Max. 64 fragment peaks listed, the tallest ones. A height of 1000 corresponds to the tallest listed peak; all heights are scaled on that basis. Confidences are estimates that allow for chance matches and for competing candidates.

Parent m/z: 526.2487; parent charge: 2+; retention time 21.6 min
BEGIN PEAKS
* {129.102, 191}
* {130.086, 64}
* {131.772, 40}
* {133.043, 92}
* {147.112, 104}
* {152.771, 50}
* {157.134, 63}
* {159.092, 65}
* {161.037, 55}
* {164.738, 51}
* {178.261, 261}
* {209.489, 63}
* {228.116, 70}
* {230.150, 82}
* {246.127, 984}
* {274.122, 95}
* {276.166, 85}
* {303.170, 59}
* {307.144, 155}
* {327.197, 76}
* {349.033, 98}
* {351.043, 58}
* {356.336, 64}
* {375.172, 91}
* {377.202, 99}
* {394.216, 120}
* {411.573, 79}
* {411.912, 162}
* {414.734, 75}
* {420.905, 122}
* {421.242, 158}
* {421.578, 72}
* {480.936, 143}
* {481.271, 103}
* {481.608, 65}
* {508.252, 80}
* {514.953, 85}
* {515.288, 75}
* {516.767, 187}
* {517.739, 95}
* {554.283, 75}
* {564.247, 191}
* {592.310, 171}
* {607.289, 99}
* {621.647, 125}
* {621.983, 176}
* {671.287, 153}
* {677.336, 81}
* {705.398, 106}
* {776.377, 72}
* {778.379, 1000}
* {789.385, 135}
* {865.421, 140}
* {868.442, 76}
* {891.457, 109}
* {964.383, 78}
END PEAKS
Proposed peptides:
1. C[Carbamidomethyl]ITIEQC[Carbamidomethyl]K (firm)
Modifications: carbamidomethylation on C1 and carbamidomethylation on C7; Formula: C42H74N12O15S2; Calculated mass: 1050.4838 Da; Error: -0.9 ppm; Share of listed intensity explained: 43%; Cleavages seen: 6 of 7; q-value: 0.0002; Protein match: LY6/PLAUR domain containing 9 (Lypd9, Q8C5Z9); Protein positions: 93-100; Species: Mus musculus; Measured neutral mass: 1050.483 Da; Residues the ladder does not order: E5-Q6
Labelled peaks: 129.10: y1-H2O, 130.09: y1-NH3, 133.04: a1, 147.11: y1, 246.13: a2, 274.12: b2, 307.14: y2, 375.17: b3, 517.74: precursor-NH3++, 564.25: y4, 677.34: y5, 778.38: y6, 891.46: y7

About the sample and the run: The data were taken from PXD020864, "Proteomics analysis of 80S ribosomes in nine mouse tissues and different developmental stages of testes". Sample species: Mus musculus. The sample: material: testis; time: 4 weeks postnatal; extract: 80S ribosome (monosome) proteins. The peptides come from proteins digested with trypsin. Tandem mass spectra were obtained on Orbitrap Fusion Lumos by means of HCD fragmentation.